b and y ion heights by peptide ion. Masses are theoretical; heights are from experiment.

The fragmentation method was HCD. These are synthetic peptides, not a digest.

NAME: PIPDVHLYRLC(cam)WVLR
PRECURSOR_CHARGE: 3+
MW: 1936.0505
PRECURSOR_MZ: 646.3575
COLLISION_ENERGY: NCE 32
175.12 58 y1
211.14 117 b2
288.20 6 y2
501.79 8 y7 2+
546.30 11 b9 2+
583.32 39 y8 2+
639.86 84 y9 2+
708.39 111 y10 2+
733.38 12 y5
757.92 296 y11 2+
815.44 82 y12 2+
846.47 17 y6
863.96 999 y13 2+
920.51 31 y14 2+

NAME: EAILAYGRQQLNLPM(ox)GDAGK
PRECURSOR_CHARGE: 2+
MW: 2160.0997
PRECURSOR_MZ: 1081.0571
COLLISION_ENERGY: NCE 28
147.11 46 y1
201.09 82 b2
204.13 111 y2
275.17 529 y3
314.17 169 b3
390.20 88 y4
427.26 62 b4
447.22 198 y5
498.29 95 b5
679.36 37 b12 2+
691.31 999 y7
804.39 165 y8
832.41 70 y15 2+
867.93 52 y16 2+
874.48 61 b8
918.43 130 y9
924.48 112 y17 2+
981.02 47 y18 2+
1002.54 69 b9
1008.00 43 b19 2+
1016.54 50 y19 2+
1031.52 90 y10
1130.60 118 b10
1243.68 190 b11
1357.72 161 b12
1470.81 740 b13
1500.76 68 y14
1886.94 56 b17

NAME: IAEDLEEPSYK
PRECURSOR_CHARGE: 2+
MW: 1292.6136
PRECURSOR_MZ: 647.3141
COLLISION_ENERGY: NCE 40
147.11 144 y1
185.13 365 b2
310.18 269 y2
312.16 30 y5 2+
314.17 25 b3
397.21 164 y3
429.20 67 b4
494.26 999 y4
623.30 106 y5
752.35 96 y6
865.43 68 y7
980.46 64 y8
1109.50 39 y9
1180.54 49 y10